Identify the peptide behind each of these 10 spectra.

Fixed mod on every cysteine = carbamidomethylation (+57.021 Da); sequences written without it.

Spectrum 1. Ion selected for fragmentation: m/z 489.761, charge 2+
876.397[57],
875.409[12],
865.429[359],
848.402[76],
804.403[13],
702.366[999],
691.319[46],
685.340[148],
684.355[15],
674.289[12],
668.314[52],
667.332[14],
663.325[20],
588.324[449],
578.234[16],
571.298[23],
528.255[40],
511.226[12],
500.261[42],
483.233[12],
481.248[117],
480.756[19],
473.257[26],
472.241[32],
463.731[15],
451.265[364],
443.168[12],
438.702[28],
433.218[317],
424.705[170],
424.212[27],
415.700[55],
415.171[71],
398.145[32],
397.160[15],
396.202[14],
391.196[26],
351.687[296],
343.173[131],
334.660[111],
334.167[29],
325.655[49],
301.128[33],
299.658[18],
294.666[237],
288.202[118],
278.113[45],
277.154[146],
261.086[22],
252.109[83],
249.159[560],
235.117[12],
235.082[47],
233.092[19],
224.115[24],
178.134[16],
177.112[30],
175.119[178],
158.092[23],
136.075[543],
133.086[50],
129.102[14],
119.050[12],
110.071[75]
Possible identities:
- LYNHYLR, probability 99%
Annotation: {"y5+": 702.366, "a2+": 249.159, "Imm-Y": 136.075, "y4+": 588.324, "y3+": 451.265, "y6+": 865.429, "y6++": 433.218, "y5++": 351.687, "y4++": 294.666, "y1+": 175.119, "y6-NH3++": 424.705, "y5-NH3+": 685.340, "b2+": 277.154, "y5-NH3++": 343.173, "y2+": 288.202, "prec-NH3++": 481.248, "internal NH": 252.109, "y6-NH3+": 848.402, "Imm-H": 110.071, "internal YNH": 415.171, "b5+": 691.319, "internal YN": 278.113, "a4+": 500.261, "b4+": 528.255, "internal HY": 301.128, "b3+": 391.196, "internal NH-CO": 224.115, "y1-NH3+": 158.092, "y4-NH3+": 571.298, "a5+": 663.325, "prec-H2O++": 480.756, "internal YNHY": 578.234, "b6+": 804.403, "b4-NH3+": 511.226, "b5-NH3+": 674.289}

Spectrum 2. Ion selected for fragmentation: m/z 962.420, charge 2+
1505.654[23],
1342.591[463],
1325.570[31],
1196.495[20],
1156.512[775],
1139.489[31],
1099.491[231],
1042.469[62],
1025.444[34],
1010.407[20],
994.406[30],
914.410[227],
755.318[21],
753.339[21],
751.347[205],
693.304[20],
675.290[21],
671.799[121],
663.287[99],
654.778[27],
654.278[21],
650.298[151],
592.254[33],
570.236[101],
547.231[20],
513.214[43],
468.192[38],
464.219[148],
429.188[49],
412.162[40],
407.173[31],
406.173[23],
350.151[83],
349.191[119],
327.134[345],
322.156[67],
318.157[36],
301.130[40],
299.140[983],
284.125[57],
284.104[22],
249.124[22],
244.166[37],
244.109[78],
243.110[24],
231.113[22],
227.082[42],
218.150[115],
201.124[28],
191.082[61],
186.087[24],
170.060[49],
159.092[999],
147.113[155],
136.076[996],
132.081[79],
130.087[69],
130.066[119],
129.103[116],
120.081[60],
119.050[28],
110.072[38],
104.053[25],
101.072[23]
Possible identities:
- (+42.01)-GRYYWGGQYTWDMAK, probability 90%
Annotation: {"Imm-W": 159.092, "Imm-Y": 136.076, "internal YY-CO": 299.140, "y10+": 1156.512, "y11+": 1342.591, "internal YY": 327.134, "y9+": 1099.491, "y7+": 914.410, "y6+": 751.347, "y1+": 147.113, "y5+": 650.298, "y4+": 464.219, "y11++": 671.799, "y3+": 349.191, "y1-H2O+": 129.103, "y2+": 218.150, "internal YYWG": 570.236, "y11-NH3++": 663.287, "internal YW": 350.151, "internal WG": 244.109, "y1-NH3+": 130.087, "internal YW-CO": 322.156, "y8+": 1042.469, "internal WGGQ": 429.188, "internal YYW": 513.214, "internal WGG": 301.130, "y8-NH3+": 1025.444, "y11-NH3+": 1325.570, "internal YWG": 407.173, "y10-NH3+": 1139.489, "y2-NH3+": 201.124, "Imm-M": 104.053, "internal GQ": 186.087, "internal GGQ": 243.110, "y12+": 1505.654, "Imm-Q": 101.072, "internal GGQY": 406.173}

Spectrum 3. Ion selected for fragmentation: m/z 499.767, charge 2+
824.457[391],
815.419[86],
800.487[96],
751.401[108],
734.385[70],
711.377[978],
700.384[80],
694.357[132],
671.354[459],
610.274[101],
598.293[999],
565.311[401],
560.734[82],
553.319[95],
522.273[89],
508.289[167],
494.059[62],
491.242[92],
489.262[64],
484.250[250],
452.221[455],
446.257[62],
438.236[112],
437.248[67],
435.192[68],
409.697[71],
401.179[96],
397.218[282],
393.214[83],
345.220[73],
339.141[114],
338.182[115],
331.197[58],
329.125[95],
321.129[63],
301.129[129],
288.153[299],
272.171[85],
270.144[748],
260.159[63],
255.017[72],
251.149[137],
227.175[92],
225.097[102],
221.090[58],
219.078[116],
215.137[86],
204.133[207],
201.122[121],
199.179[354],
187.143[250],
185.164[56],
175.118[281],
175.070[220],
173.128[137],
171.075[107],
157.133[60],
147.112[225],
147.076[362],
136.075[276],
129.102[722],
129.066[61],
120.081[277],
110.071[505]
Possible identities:
- SSLLNSHLQ, probability 99%
Annotation: {"y5+": 598.293, "y6+": 711.377, "b3-H2O+": 270.144, "Imm-H": 110.071, "internal LNSH": 452.221, "y7+": 824.457, "y1+": 147.076, "internal LL-CO": 199.179, "b3+": 288.153, "y3+": 397.218, "y4+": 484.250, "b2+": 175.070, "internal HL": 251.149, "internal SL-CO": 173.128, "internal SL": 201.122, "internal SHL": 338.182, "internal NSH": 339.141, "internal SH": 225.097, "internal LL": 227.175, "internal NSH-H2O": 321.129, "y2+": 260.159, "y1-H2O+": 129.066}

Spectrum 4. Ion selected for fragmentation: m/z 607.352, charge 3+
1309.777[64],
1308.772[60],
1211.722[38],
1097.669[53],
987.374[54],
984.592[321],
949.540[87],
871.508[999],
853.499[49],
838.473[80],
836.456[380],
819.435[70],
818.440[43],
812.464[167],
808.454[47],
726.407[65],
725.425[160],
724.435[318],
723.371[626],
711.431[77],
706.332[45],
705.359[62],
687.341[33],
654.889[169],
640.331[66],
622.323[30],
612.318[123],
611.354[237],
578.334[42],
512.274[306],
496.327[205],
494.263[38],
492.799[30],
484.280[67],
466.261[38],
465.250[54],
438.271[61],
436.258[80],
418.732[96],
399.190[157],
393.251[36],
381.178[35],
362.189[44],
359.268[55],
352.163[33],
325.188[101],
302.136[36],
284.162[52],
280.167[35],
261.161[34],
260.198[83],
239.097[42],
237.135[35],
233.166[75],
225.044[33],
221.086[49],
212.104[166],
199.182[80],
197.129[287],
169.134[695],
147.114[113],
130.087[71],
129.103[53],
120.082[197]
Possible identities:
- PVSDLPNLLFLDHVLK, probability 99%
Annotation: {"y7+": 871.508, "a2+": 169.134, "b7+": 723.371, "b8+": 836.456, "y8+": 984.592, "y6+": 724.435, "b5+": 512.274, "b2+": 197.129, "y5+": 611.354, "y4+": 496.327, "Imm-F": 120.082, "y11++": 654.889, "y14++": 812.464, "internal PN": 212.104, "b4+": 399.190, "y1+": 147.114, "internal LPN": 325.188, "b9+": 949.540, "y2+": 260.198, "y7++": 436.258, "y12++": 711.431, "internal LF-CO": 233.166, "y1-NH3+": 130.087, "b8-NH3+": 819.435, "a5+": 484.280, "y11+ isotope": 1309.777, "b7-H2O+": 705.359, "internal LPNL": 438.271, "y11+": 1308.772, "y3+": 359.268, "internal LDHV": 465.250, "y9+": 1097.669, "y1-H2O+": 129.103, "b3+": 284.162, "y7-H2O+": 853.499, "b8-H2O+": 818.440, "b5-H2O+": 494.263, "y10+": 1211.722, "internal VSD": 302.136, "b4-H2O+": 381.178, "internal HV": 237.135, "internal LF": 261.161, "internal DHV": 352.163, "y8++": 492.799}

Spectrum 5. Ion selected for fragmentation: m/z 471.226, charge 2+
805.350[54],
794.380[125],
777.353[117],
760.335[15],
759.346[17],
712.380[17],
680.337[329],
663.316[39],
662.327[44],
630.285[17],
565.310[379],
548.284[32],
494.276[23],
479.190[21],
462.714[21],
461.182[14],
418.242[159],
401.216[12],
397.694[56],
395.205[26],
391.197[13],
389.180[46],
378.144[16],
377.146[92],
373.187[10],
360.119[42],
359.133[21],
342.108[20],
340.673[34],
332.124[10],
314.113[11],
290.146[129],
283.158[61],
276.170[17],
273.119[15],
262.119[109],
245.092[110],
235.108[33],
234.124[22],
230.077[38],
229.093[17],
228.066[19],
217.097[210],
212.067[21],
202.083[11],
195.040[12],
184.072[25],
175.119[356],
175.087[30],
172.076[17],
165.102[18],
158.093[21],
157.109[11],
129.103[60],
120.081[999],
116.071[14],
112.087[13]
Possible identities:
- FNDFKDR, probability 99%
Annotation: {"Imm-F": 120.081, "y4+": 565.310, "y1+": 175.119, "y5+": 680.337, "y3+": 418.242, "y2+": 290.146, "y6+": 794.380, "y6-NH3+": 777.353, "b2-NH3+": 245.092, "b2+": 262.119, "b3+": 377.146, "y4++": 283.158, "y6++": 397.694, "y6-NH3++": 389.180, "y5-H2O+": 662.327, "b3-NH3+": 360.119, "y5-NH3+": 663.316, "internal ND": 230.077, "y5++": 340.673, "y4-NH3+": 548.284, "a2+": 234.124, "y1-NH3+": 158.093, "b3-H2O+": 359.133, "prec-NH3++": 462.714, "internal FK": 276.170, "y2-NH3+": 273.119, "Imm-R-NH3": 112.087, "internal DFK": 391.197, "y3-NH3+": 401.216, "internal ND-CO": 202.083, "y1-H2O+": 157.109}

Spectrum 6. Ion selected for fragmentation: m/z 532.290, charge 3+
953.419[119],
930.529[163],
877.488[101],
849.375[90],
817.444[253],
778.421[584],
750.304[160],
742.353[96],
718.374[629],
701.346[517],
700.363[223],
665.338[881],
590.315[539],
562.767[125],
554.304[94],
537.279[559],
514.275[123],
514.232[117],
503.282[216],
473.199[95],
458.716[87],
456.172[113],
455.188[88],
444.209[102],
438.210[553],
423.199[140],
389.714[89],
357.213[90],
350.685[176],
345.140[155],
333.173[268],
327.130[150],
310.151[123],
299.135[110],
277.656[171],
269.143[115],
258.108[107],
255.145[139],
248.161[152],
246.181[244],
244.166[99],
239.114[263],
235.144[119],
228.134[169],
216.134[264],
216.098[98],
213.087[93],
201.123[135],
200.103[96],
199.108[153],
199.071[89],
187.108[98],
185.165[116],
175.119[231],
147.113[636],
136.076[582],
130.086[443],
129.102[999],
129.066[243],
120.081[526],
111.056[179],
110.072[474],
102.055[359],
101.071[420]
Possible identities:
- THAQVQLVQSGAEVK, probability 99%
Annotation: {"y1-H2O+": 129.102, "b6+": 665.338, "y1+": 147.113, "y7+": 718.374, "b7+": 778.421, "b5+": 537.279, "b4+": 438.210, "y6+": 590.315, "y7-NH3+": 701.346, "Imm-H": 110.072, "y1-NH3+": 130.086, "Imm-Q": 101.071, "Imm-E": 102.055, "b6++": 333.173, "b2+": 239.114, "y8+": 817.444, "y2+": 246.181, "internal GA": 129.066, "y7-H2O+": 700.363, "y5+": 503.282, "b2-H2O++": 111.056, "y7-H2O++": 350.685, "internal QV": 228.134, "y9+": 930.529, "internal SGAE": 345.140, "b3+": 310.151, "b5++": 269.143, "internal GAE": 258.108, "b8+": 877.488, "internal QS": 216.098, "internal AQ": 200.103, "y3-H2O+": 357.213, "b7++": 389.714}

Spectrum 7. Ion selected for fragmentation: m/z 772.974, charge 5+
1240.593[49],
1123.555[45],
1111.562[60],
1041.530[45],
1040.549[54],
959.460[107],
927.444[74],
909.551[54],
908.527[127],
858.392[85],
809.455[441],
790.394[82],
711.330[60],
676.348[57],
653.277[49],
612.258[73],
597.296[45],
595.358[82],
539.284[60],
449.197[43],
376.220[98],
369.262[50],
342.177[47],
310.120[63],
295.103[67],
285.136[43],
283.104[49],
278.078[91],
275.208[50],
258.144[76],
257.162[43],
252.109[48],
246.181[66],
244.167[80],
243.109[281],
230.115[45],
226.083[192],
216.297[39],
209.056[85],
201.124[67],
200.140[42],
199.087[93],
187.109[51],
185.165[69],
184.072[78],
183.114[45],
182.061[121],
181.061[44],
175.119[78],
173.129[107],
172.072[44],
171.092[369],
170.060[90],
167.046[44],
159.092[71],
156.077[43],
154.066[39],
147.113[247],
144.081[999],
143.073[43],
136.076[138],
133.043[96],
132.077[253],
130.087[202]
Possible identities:
- SRLTVDKSRWQEGNVFSCSVM(+15.99)HEALHNHYTQK, probability 90%
Annotation: {"y1+": 147.113, "y1-NH3+": 130.087, "Imm-Y": 136.076, "y3+": 376.220, "Imm-C(cam)": 133.043, "y6+": 790.394, "y2-NH3+": 258.144, "y7+": 927.444, "Imm-W": 159.092, "y4+": 539.284, "y9+": 1111.562, "y5+": 676.348, "y10+": 1240.593, "y2-H2O+": 257.162}

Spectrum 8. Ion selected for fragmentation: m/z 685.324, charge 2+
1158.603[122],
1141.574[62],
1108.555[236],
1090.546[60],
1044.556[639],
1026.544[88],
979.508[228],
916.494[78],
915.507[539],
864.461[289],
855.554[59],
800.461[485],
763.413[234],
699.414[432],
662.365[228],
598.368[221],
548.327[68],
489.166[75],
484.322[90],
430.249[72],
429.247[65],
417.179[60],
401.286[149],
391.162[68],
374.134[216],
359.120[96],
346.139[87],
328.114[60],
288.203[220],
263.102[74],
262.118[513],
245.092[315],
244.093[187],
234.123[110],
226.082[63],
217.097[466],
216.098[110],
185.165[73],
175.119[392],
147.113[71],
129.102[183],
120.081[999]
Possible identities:
- FNEDTTNM(+15.99)ILR, probability 99%
Annotation: {"Imm-F": 120.081, "b2+": 262.118, "y7-CH4SO+": 800.461, "y6-CH4SO+": 699.414, "y1+": 175.119, "b2-NH3+": 245.092, "y7+": 864.461, "y6+": 763.413, "y5+": 662.365, "y5-CH4SO+": 598.368, "y2+": 288.203, "b3-NH3+": 374.134, "internal NE": 244.093, "y3+": 401.286, "internal TN": 216.098, "a2+": 234.123, "internal NED": 359.120, "y4-CH4SO+": 484.322, "b4-NH3+": 489.166, "b3+": 391.162, "y4+": 548.327, "internal NE-H2O": 226.082}

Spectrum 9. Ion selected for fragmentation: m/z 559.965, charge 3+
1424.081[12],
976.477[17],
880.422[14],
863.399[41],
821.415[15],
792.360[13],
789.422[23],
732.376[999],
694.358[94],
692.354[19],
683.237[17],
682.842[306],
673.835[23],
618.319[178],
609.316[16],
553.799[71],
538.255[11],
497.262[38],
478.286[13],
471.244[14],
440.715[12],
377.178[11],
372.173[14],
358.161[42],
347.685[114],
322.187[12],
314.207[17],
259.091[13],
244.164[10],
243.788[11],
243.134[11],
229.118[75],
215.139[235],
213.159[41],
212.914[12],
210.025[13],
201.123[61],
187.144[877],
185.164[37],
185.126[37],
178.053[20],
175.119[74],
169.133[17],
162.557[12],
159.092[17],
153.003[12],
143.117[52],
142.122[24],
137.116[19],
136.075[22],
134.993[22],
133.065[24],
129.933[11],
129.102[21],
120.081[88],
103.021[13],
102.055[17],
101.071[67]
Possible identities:
- TIVEELLADSEFRR, probability 90%
Annotation: {"y12++": 732.376, "a2+": 187.144, "y11++": 682.842, "b2+": 215.139, "y10++": 618.319, "y5++": 347.685, "y5+": 694.358, "Imm-F": 120.081, "internal VE": 229.118, "y1+": 175.119, "y9++": 553.799, "internal VE-CO": 201.123, "internal VEE": 358.161, "y7-NH3+": 863.399, "internal IV": 213.159, "y8++": 497.262, "internal IV-CO": 185.164, "internal LA": 185.126, "y11-H2O++": 673.835, "Imm-E": 102.055, "y8-NH3+": 976.477, "b3+": 314.207, "y10-H2O++": 609.316, "internal IVEE": 471.244, "y7+": 880.422, "internal EEL": 372.173, "y6-NH3+": 792.360, "y3+": 478.286, "internal EE": 259.091, "y7++": 440.715, "internal EL": 243.134}

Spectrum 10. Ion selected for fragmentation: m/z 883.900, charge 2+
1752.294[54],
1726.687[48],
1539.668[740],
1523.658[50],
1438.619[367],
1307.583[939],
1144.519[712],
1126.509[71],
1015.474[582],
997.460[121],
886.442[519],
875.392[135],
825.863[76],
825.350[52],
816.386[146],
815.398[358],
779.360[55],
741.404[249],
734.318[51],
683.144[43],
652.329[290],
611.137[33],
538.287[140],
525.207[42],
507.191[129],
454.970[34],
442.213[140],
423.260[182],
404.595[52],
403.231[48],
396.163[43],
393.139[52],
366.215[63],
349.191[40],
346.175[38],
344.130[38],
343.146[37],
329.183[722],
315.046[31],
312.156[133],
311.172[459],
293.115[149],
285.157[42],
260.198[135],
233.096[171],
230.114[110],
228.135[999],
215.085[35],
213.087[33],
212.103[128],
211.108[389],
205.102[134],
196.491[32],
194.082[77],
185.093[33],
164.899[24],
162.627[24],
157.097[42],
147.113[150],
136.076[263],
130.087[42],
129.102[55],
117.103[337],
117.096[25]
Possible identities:
- VQTMYEEAYNDYLK, probability 99%
Annotation: {"b2+": 228.135, "y10+": 1307.583, "y12+": 1539.668, "b3+": 329.183, "y9+": 1144.519, "y8+": 1015.474, "b3-H2O+": 311.172, "b2-NH3+": 211.108, "y11+": 1438.619, "y6+": 815.398, "y5+": 652.329, "Imm-Y": 136.076, "y3+": 423.260, "internal TM": 233.096, "y1+": 147.113, "internal YE": 293.115, "b4-H2O+": 442.213, "y4+": 538.287, "y2+": 260.198, "prec-NH3++": 875.392, "internal TM-CO": 205.102, "b3-NH3+": 312.156, "internal QT-H2O": 212.103, "y8-H2O+": 997.460, "internal QT": 230.114, "y13-NH3++": 825.863, "y9-H2O+": 1126.509, "y1-H2O+": 129.102, "internal YND": 393.139, "b6-H2O+": 734.318, "y1-NH3+": 130.087, "internal TM-H2O": 215.085}

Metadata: Sample species: Homo sapiens. Fragmentation was done with HCD.